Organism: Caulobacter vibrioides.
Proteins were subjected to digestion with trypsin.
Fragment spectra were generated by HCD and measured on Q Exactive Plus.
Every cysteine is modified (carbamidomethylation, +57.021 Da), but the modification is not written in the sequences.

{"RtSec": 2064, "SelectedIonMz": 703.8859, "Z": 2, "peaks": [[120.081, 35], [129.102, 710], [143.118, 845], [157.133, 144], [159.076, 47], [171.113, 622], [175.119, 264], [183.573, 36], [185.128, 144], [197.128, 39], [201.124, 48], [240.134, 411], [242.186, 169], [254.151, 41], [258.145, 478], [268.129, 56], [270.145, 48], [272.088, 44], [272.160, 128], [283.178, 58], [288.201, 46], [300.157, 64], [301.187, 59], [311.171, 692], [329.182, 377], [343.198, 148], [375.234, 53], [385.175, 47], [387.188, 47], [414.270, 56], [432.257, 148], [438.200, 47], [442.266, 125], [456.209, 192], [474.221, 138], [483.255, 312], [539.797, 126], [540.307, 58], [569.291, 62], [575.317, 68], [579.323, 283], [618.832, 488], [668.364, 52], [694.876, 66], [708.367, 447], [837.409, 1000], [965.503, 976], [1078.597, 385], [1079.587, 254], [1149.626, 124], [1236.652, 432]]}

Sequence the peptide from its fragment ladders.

The 2+ precursor at m/z 703.8859 corresponds to a neutral mass of 1405.757 Da.

Series: y; read from: C-terminus; start: water plus a proton (19.018):
y1 175.119: +156.101 = R
y2 288.201: +113.082 = L/I
y3 375.234: +87.033 = S
y4 432.257: +57.023 = G
y5 579.323: +147.066 = F
y6 708.367: +129.044 = E
y7 837.409: +129.042 = E
y8 965.503: +128.094 = K
y9 1078.597: +113.094 = L/I
y10 1149.626: +71.029 = A
y11 1236.652: +87.026 = S
Delta mass, final y ion to intact peptide (MH+): 170.11 = possibly A + V, or G + L/I (order not shown)

b ladder, read from the N-terminal end, beginning with a proton (1.007):
b2 171.113: +170.106 = possibly A + V, or G + L/I (order not shown)
b3 258.145: +87.032 = S
b4 329.182: +71.037 = A
b5 442.266: +113.084 = L/I

What the steps support is {170.106}SALKEEFGSLR; they leave the rest open. Mass does not tell L from I, so L stands for either.

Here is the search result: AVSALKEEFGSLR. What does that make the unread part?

170.106 = AV (calculated 170.106)
Calculated mass 1405.757 Da; observed 1405.757 Da.

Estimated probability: 0.99
Fragment ions: 120.081 = imm. F; 143.118 = a2; 157.133 = int(AL-CO); 159.076 = int(SA); 171.113 = b2; 175.119 = y1; 185.128 = int(AL); 201.124 = int(SL); 240.134 = b3-H2O; 242.186 = int(LK); 254.151 = int(SAL-H2O); 258.145 = b3; 272.160 = int(SAL); 288.201 = y2; 301.187 = a4; 311.171 = b4-H2O; 329.182 = b4; 375.234 = y3; 387.188 = int(KEE); 414.270 = a5; 432.257 = y4; 442.266 = b5; 483.255 = y8²⁺; 539.797 = y9²⁺; 575.317 = y10²⁺; 579.323 = y5; 618.832 = y11²⁺; 668.364 = y12²⁺; 694.876 = parent-H2O²⁺; 708.367 = y6; 837.409 = y7; 965.503 = y8; 1078.597 = y9; 1149.626 = y10; 1236.652 = y11